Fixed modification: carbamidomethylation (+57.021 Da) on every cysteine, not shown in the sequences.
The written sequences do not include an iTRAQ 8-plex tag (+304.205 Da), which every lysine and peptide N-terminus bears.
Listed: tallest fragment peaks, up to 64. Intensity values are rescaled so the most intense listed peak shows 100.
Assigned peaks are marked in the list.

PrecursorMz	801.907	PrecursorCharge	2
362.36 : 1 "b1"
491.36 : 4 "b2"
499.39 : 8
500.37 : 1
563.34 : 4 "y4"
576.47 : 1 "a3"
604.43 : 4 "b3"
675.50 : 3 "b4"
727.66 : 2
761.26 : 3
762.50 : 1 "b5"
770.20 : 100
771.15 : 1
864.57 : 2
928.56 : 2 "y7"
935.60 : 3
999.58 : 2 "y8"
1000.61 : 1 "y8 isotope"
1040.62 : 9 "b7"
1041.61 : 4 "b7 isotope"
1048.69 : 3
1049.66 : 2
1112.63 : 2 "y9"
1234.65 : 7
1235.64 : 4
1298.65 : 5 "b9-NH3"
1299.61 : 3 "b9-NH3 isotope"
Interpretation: GELASYDM(ox)QLR
Probability: 99%
Mods: oxidation on M8
Share of listed intensity explained: 26%
Protein: Isocitrate dehydrogenase [NAD] subunit beta, mitochondrial (Idh3B, Q68FX0)
Location: 123-133

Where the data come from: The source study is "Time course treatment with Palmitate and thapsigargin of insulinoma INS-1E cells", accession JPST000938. Material from Rattus rattus was analysed. Recorded for this sample: material: INS-1E insulinoma cells; strain: INS-1E. Proteolysis was carried out with trypsin. These are CID spectra acquired on LTQ Orbitrap Velos. Fragments were measured at unit resolution, so match them within 0.5 m/z.